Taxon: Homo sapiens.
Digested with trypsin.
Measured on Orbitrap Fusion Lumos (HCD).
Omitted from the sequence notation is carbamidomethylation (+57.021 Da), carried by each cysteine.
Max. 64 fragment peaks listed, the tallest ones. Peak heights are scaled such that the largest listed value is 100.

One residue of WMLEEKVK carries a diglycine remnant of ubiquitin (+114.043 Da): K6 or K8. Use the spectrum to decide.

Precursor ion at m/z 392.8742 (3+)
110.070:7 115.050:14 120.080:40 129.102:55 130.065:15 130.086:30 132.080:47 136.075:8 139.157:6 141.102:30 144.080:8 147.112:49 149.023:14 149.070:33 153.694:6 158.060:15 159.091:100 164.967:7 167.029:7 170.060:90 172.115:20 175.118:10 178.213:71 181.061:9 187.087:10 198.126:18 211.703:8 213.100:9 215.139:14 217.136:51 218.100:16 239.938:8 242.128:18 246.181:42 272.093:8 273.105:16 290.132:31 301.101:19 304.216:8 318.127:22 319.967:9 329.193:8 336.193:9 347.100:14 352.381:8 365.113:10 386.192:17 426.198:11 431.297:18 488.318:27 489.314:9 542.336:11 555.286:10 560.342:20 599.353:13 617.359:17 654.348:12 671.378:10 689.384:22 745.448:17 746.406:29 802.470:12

site: K6 | peptide: WMLEEK(+114.04)VK. Localization to K6 is in line with y1+ at 147.112 and y2+ at 246.181; localization to K8 is not.

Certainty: confident
Labelled peaks:
y1-H2O+	129.102
y1-NH3+	130.086
y1+	147.112
imm W	159.091
y2+	246.181
a2+	290.132
b2+	318.127
y3+	488.318
y4-H2O+	599.353
y4+	617.359
y5+	746.406